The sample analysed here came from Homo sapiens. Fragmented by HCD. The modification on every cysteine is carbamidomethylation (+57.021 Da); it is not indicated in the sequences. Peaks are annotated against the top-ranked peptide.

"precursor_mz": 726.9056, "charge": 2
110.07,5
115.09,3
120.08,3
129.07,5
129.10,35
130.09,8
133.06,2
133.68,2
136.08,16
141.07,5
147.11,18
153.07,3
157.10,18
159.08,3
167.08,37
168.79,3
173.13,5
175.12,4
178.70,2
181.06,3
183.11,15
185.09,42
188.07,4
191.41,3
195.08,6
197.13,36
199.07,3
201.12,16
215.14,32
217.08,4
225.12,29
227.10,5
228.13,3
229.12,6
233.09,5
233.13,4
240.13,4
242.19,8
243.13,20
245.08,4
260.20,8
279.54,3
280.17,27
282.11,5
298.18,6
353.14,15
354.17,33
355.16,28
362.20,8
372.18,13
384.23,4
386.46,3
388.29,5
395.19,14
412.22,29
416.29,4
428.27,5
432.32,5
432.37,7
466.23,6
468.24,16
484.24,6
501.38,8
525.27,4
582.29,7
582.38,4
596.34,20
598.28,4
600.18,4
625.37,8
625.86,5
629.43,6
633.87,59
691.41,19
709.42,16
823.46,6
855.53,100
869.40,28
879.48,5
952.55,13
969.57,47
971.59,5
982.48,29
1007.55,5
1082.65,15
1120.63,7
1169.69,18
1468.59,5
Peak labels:
260.20 y2+
388.29 y3+
501.38 y4+
629.43 y5+
855.53 y7+
428.27 y7++
969.57 y8+
1082.65 y9+
1169.69 y10+
633.87 y11++
484.24 b5+
598.28 b6+
242.19 y2-H2O+
952.55 y8-NH3+
625.37 y11-NH3++
353.14 b4-H2O+
466.23 b5-H2O+
159.08 a2+
280.17 int(PSL-H2O)
298.18 int(PSL)
355.16 int(PEQ)
412.22 int(PSLN)
468.24 int(PEQL)
596.34 int(PEQLK)
Possible identities:
  ADPSLNPEQLKKL (very strong)
Modified residues: none
Bonds covered: 9 of 12
Protein match: Protein kinase C and casein kinase substrate in neurons protein 2 (PACSIN2, Q9UNF0)
Observed mass: 1451.797 Da
Residues the ladder does not order: A1-D2, P7-E8, K12-L13